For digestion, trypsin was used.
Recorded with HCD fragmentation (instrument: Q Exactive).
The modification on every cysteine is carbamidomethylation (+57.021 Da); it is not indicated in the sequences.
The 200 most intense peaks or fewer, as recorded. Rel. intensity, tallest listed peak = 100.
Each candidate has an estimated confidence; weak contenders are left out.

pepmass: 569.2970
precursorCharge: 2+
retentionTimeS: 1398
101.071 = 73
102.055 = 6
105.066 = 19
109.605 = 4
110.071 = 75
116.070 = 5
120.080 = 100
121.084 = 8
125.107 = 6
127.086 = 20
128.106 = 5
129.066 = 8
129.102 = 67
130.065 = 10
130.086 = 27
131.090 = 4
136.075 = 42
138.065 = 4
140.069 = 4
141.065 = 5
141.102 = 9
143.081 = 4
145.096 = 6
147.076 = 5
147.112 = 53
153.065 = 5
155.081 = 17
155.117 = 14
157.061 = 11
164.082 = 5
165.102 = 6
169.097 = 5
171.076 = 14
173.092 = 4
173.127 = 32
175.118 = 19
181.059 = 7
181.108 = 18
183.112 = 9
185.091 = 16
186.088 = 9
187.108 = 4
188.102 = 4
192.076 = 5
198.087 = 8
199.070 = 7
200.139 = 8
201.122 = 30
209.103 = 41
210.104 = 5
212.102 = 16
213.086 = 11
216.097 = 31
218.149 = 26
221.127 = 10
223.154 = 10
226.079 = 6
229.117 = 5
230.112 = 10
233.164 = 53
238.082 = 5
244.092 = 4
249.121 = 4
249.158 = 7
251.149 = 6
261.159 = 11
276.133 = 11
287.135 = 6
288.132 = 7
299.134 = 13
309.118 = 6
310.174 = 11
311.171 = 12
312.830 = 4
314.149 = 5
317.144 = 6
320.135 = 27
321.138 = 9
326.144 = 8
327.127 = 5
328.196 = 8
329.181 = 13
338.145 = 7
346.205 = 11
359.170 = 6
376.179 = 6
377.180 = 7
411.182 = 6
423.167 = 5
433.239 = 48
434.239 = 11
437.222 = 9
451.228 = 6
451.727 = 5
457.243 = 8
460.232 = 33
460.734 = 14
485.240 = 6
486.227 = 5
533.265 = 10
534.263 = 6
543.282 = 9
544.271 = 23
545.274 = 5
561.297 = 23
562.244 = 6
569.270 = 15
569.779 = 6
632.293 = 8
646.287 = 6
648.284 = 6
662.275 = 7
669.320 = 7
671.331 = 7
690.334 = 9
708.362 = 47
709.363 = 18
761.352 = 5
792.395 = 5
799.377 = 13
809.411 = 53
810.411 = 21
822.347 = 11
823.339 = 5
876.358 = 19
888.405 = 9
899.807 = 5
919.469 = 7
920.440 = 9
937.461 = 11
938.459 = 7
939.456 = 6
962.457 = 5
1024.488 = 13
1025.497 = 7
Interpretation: LSQTFQSQAK (confidence 99%)
Mods: none | Calculated monoisotopic mass: 1136.5826 Da | Matched intensity: 46% | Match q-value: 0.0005 | Observed mass: 1136.579 Da | Residues the ladder does not order: L1-S2
Marked peaks:
ion	m/z
imm Q	101.07
imm F	120.08
imm F 13C	121.08
y1-H2O	129.10
y1-NH3	130.09
y1-NH3 13C	131.09
y1	147.11
a2	173.13
b2-H2O	183.11
y2-H2O	200.14
b2	201.12
y2	218.15
int. SQA	287.14
int. SQT-H2O	299.13
b3-H2O	311.17
int. SQT	317.14
y3-H2O	328.20
b3	329.18
y3	346.21
int. QTF-H2O	359.17
int. QTF	377.18
y4	433.24
y4 13C	434.24
y8-H2O++	460.23
y8-H2O++ 13C	460.73
y5-H2O	543.28
y5-NH3	544.27
y5-NH3 13C	545.27
y5	561.30
y6	708.36
y6 13C	709.36
y7	809.41
y7 13C	810.41
b8	920.44
y8	937.46
y8 13C	938.46
y8 13C2	939.46